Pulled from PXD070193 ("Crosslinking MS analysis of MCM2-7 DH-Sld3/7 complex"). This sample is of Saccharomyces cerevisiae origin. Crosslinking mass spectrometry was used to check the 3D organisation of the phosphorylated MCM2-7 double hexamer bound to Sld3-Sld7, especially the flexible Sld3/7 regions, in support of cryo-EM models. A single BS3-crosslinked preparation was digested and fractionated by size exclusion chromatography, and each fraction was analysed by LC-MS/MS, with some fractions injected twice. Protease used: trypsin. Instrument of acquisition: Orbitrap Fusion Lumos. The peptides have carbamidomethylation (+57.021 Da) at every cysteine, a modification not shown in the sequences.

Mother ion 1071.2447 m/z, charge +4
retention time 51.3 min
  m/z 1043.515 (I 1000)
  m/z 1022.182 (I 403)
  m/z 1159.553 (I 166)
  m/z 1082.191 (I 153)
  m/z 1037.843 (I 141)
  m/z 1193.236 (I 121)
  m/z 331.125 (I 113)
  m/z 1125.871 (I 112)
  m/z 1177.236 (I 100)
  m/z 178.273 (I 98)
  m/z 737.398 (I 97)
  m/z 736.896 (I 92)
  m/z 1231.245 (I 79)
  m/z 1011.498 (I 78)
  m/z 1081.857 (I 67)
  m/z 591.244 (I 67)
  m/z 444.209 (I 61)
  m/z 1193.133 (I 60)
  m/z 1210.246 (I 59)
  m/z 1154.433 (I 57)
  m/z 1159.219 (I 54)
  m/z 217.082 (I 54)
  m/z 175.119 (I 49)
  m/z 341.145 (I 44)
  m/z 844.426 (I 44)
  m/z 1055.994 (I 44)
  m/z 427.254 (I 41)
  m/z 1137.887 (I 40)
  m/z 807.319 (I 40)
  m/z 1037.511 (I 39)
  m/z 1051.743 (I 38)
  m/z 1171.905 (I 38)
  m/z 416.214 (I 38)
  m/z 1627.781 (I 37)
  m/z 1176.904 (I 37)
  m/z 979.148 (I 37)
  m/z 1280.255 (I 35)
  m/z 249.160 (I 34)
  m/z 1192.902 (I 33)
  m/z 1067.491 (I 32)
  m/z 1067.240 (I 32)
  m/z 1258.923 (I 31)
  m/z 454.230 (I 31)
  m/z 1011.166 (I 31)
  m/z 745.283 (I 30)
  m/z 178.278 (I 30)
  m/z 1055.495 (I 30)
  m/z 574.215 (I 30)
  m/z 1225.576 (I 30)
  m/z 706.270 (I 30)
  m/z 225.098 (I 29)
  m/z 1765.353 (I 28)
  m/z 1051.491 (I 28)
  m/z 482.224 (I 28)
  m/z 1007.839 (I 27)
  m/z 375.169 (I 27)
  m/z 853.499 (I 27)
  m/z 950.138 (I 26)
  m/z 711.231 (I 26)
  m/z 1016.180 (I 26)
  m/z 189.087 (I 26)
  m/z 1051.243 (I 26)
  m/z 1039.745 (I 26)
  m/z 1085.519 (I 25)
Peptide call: SENLM[+15.9949]DTTMDPPSSM[+15.9949]NDALREVVEDETELFPPNLTRR
Match probability: 0.85
Also possible: SENLM[+15.9949]DTTM[+15.9949]DPPSSMNDALREVVEDETELFPPNLTRR (0.05)
Positional isomers that this scan does not fully resolve.
Modifications: oxidation on M5 and oxidation on M15
Elemental formula: C177H285N49O68S3
Calculated mass: 4280.9512 Da
Precursor mass error: -0.3 ppm
Backbone bonds with an ion: 12 of 36
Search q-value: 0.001
Organism: Saccharomyces cerevisiae
Explained peaks (top candidate): 175.119 (y1), 853.499 (y7), 427.254 (y7++), 736.896 (y12++), 1011.166 (y26+++), 1043.515 (y27+++), 1081.857 (y28+++), 1159.219 (y30+++), 1192.902 (y31+++), 1231.245 (y32+++), 1280.255 (y33+++), 217.082 (b2), 331.125 (b3), 444.209 (b4), 591.244 (b5), 706.270 (b6), 807.319 (b7), 1154.433 (b10), 574.215 (b5-NH3), 189.087 (a2), 416.214 (a4), 375.169 (int. NLM[+15.9949]), 737.398 (y12++ M+1), 1011.498 (y26+++ M+1), 1082.191 (y28+++ M+1), 1159.553 (y30+++ M+1), 1193.236 (y31+++ M+1)